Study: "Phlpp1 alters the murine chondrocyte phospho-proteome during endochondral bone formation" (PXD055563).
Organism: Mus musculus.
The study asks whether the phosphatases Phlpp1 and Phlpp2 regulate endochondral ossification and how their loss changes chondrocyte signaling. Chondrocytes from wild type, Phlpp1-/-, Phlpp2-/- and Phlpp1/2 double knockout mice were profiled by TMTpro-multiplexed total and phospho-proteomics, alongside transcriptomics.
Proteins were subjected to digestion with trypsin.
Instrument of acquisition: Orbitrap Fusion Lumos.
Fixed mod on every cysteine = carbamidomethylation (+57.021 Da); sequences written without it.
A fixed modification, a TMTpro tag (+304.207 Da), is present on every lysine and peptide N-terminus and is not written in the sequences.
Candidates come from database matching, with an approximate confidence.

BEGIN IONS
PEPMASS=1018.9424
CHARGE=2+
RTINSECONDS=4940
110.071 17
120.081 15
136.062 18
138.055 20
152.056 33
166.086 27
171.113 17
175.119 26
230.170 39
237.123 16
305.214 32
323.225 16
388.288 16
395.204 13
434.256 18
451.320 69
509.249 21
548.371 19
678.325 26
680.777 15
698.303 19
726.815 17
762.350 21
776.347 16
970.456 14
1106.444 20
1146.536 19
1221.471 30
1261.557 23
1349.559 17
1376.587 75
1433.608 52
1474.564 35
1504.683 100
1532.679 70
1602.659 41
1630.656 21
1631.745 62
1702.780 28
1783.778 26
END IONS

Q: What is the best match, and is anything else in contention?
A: EEDRNS[Phospho]EDDGVVAAF
Certainty: good, 95%

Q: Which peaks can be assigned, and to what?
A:
Imm-F	120.081
y1	166.086
int VA	171.113
y2	237.123
intact tag	305.214
b1	434.256
b3	678.325
b7-H3PO4	1146.536
b8-H3PO4	1261.557
b9-H3PO4	1376.587
b10-H3PO4	1433.608
b9	1474.564
b11-H3PO4	1532.679
a11	1602.659
b11	1630.656
b12-H3PO4	1631.745
b13-H3PO4	1702.780

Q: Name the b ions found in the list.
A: b1, b3, b9 and b11.